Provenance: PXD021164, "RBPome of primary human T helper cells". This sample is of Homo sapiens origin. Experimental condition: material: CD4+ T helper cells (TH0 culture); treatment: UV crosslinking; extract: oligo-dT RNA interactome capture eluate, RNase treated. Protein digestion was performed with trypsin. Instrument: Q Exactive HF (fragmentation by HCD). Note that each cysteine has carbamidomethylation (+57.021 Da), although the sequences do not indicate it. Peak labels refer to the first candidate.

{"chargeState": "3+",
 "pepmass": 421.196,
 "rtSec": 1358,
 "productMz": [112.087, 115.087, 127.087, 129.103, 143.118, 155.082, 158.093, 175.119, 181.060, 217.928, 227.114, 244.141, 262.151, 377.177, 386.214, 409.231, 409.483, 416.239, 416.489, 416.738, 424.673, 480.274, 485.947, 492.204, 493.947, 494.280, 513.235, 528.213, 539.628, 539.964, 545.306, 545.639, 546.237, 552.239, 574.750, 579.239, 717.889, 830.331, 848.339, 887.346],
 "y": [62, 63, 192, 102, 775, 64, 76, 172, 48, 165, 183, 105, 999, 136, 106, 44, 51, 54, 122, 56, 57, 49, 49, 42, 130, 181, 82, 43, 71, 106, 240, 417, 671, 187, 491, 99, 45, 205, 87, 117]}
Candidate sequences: none found